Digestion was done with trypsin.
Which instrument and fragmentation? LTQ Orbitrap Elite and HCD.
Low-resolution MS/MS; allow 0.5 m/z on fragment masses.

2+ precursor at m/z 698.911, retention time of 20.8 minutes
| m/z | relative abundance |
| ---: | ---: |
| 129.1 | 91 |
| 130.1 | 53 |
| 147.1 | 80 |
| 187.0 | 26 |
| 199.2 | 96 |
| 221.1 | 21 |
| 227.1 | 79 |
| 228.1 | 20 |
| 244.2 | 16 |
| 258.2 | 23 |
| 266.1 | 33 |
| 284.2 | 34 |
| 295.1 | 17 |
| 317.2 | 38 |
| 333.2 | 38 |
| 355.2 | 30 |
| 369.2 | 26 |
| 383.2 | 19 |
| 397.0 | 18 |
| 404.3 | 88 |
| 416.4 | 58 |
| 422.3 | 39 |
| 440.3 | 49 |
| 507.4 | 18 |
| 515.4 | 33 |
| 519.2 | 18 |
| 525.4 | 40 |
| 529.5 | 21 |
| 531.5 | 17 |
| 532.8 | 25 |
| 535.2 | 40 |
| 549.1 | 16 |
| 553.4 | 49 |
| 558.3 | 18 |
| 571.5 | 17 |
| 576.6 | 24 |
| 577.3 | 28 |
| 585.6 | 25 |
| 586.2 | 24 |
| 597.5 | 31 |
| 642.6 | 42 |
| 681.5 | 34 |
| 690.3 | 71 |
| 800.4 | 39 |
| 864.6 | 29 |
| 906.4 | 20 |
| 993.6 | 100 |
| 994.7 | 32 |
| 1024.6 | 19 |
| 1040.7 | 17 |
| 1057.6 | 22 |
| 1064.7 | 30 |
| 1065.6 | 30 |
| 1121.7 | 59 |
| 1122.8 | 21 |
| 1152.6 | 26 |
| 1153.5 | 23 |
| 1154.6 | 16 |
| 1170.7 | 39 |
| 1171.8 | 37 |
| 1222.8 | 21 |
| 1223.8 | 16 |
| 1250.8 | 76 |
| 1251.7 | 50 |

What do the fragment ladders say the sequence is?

Given a precursor m/z of 698.911 and a charge of 2+, the neutral mass equals 1395.807 Da.

y ladder (C-terminus first), start = water + proton (19.018):
y1 147.1: +128.1 = K/Q
y 333.2: +186.1 = a gap that could be W, or A + D, or E + G, or S + V
y 404.3: +71.1 = A
y 800.4: +396.1 = an unread stretch
y 1057.6: +257.2 = a gap that could be A + W, or E + K/Q, or R + T
y 1170.7: +113.1 = L/I
Step from the final y ion to the whole peptide (MH+): 226.1 = a gap that could be E + P, or L/I + L/I

b ions: N-terminus first, starting mass one proton (1.007):
b2 227.1: +226.1 = a gap that could be E + P, or L/I + L/I
b 597.5: +370.4 = an unread stretch
b 864.6: +267.1 = an unread stretch
b 993.6: +129.0 = E
b 1064.7: +71.1 = A
b 1121.7: +57.0 = G
b 1250.8: +129.1 = E
MH+ - H2O - last b ion: 128.0 = K/Q

The steps fix <gap 226.1>L<gap 257.2><gap 267.1>EAGE(K/Q), where a mass stands for residues that they leave open. I and L are not distinguished.

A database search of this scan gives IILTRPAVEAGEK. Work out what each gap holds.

226.1 Da is II, whose residues add up to 226.168.
257.2 Da is TR, whose residues add up to 257.149.
267.1 Da is PAV, whose residues add up to 267.158.
Total: 1395.809 Da calculated, 1395.807 Da from the precursor.

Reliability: 0.99
Annotated peaks:
y1+ +K	147.1
y3+ +GE	333.2
y4+ +A	404.3
y8+	800.4
y10+ +TR	1057.6
y10++	529.5
y11+ +L	1170.7
y12++ +I	642.6
b2+ +II	227.1
b5+ +LTR	597.5
b8+ +PAV	864.6
b9+ +E	993.6
b10+ +A	1064.7
b11+ +G	1121.7
b12+ +E	1250.8
y1-H2O+	129.1
y2-H2O+	258.2
y11-H2O+	1152.6
a2+	199.2
a12+	1222.8
parent-H2O++	690.3
b9+ 13C	994.7
b11+ 13C	1122.8
y11-H2O+ 13C	1153.5
b12+ 13C	1251.7